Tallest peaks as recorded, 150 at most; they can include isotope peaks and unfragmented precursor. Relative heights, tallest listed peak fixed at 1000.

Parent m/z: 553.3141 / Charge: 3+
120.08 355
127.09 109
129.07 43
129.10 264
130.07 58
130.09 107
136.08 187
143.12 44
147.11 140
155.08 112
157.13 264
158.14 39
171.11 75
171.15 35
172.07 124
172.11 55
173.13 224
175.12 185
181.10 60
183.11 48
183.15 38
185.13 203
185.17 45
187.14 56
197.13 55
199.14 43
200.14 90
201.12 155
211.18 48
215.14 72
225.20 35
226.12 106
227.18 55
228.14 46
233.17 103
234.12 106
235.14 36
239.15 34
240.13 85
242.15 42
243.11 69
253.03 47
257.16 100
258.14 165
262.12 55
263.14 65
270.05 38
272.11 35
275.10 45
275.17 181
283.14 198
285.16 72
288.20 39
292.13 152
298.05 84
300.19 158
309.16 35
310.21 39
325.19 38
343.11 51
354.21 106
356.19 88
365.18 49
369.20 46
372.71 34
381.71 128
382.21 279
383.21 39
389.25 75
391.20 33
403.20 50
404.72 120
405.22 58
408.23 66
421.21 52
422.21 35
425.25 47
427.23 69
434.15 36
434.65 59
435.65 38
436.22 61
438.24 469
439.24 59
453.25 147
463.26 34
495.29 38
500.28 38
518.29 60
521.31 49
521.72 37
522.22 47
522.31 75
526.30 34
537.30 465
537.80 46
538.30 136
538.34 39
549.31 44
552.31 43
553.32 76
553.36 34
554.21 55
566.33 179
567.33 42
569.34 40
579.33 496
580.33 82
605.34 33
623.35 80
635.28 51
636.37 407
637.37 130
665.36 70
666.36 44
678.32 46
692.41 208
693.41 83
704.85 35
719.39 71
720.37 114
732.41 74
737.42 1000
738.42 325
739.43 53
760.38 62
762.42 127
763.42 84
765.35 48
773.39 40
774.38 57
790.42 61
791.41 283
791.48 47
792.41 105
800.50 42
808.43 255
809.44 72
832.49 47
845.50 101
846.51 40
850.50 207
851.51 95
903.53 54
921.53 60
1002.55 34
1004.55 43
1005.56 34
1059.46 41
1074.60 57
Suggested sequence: GPQVALGNALTVVYQK
Conf.: 0.99
Modifications: none
Molecular formula: C75H124N20O22
Calculated mass: 1656.9199 Da
Precursor error: +0.3 ppm
Explained intensity: 66%
Bonds covered: 13 of 15
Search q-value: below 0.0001
Source protein: Drosophila dodeca-satellite protein 1 (Dp1, Q9U982)
Protein positions: 363-378
Species: Drosophila melanogaster
Neutral mass: 1656.920 Da
Order taken from the database: G1-P2, N8-A9
Annotated peaks: 127.09 [a2]; 129.10 [y1-H2O]; 130.09 [y1-NH3]; 136.08 [immonium Y]; 143.12 [VA-CO internal]; 147.11 [y1]; 155.08 [b2]; 157.13 [AL-CO internal]; 158.14 [AL-CO internal isotope]; 171.11 [VA internal]; 171.15 [VV-CO internal]; 172.07 [GN internal]; 173.13 [TV-CO internal]; 183.11 [TV-H2O internal]; 185.13 [AL internal]; 187.14 [LT-CO internal]; 197.13 [LT-H2O internal]; 199.14 [VV internal]; 200.14 [QV-CO internal]; 201.12 [TV internal]; 215.14 [LT internal]; 226.12 [PQ internal]; 228.14 [QV internal]; 235.14 [VY-CO internal]; 242.15 [ALG internal]; 243.11 [GNA internal]; 257.16 [y2-H2O]; 258.14 [y2-NH3]; 263.14 [VY internal]; 275.17 [y2]; 283.14 [b3]; 285.16 [LGN internal]; 292.13 [YQ internal]; 300.19 [TVV internal]; 325.19 [PQV internal]; 354.21 [a4]; 356.19 [ALGN internal]; 365.18 [b4-NH3]; 382.21 [b4]; 383.21 [b4 isotope]; 391.20 [VYQ internal]; 421.21 [y3-NH3]; 425.25 [a5]; 436.22 [b5-NH3]; 438.24 [y3]; 439.24 [y3 isotope]; 453.25 [b5]; 463.26 [TVVY internal]; 518.29 [y9 2+]; 537.30 [y4]; 538.30 [y4 isotope]; 549.31 [b6-NH3]; 553.32 [p 3+]; 566.33 [b6]; 567.33 [b6 isotope]; 605.34 [b7-H2O]; 623.35 [b7]; 636.37 [y5]; 637.37 [y5 isotope]; 719.39 [b8-H2O]; 720.37 [b8-NH3]; 737.42 [y6]; 738.42 [y6 isotope]; 739.43 [y6 2nd isotope]; 790.42 [b9-H2O]; 791.41 [b9-NH3]; 792.41 [b9-NH3 isotope]; 808.43 [b9]; 809.44 [b9 isotope]; 832.49 [y7-H2O]; 850.50 [y7]; 851.51 [y7 isotope]; 903.53 [y8-H2O]; 1004.55 [b11-H2O]; 1005.56 [b11-H2O isotope]; 1074.60 [y10-H2O]

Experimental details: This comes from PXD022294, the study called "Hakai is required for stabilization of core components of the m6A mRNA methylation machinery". Sample organism: Drosophila melanogaster. Conditions of this sample: strain: S2R+; material: cells; genotype: control knockdown (lacZ dsRNA). Digest: trypsin. Fragmentation: HCD; instrument: Q Exactive Plus.